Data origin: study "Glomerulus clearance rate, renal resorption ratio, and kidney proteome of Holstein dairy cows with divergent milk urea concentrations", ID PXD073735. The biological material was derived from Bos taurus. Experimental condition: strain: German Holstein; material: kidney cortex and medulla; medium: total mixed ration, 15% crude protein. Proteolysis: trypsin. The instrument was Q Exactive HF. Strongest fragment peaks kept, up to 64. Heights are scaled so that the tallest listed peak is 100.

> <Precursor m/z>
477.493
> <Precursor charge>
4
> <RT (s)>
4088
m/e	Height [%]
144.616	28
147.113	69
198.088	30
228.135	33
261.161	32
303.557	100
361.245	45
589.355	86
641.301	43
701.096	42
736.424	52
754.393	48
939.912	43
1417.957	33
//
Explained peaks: 147.113 [y1], 361.245 [y3], 589.355 [y5], 736.424 [y6], 228.135 [b2], 641.301 [b5], 754.393 [b6], 261.161 [int(FL)]
Call: LNEHFLNTSDFLDTIK
Est. probability: 0.90
Modifications: none
Monoisotopic mass: 1905.9472 Da
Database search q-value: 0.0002
From protein: Isocitrate dehydrogenase [NADP], mitochondrial (IDH2, Q04467)
Protein positions: 427-442
Species: Bos taurus
Residues whose order the peaks leave open: L1-N2, E3-F5, N7-D10, L12-D13, T14-I15